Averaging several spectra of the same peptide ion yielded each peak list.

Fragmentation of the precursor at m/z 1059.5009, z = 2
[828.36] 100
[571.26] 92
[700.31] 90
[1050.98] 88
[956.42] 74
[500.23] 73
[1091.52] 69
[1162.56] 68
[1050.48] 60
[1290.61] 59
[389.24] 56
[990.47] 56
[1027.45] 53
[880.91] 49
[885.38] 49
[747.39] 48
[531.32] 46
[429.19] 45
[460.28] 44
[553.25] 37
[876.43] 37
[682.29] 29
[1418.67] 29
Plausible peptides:
- EEVAAAEQGAATNESEAATLR	99%
Mods: none
Elemental formula: C85H140N26O37
Cleavages seen: 15 of 20
Fragment assignments: y3 +TLR = 389.24, y4 +A = 460.28, y5 +A = 531.32, y7 +SE = 747.39, y8 +E = 876.43, y9 +N = 990.47, y10 +T = 1091.52, y11 +A = 1162.56, y13 +GA = 1290.61, y14 +Q = 1418.67, y18++ = 880.91, b4 = 429.19, b5 +A = 500.23, b6 +A = 571.26, b7 +E = 700.31, b8 +Q = 828.36, b9 +G = 885.38, b10 +A = 956.42, b11 +A = 1027.45, b6-H2O = 553.25, b7-H2O = 682.29, p-H2O++ = 1050.48, p-NH3++ = 1050.98

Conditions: Material from Zea mays was analysed. Fragmentation: CID.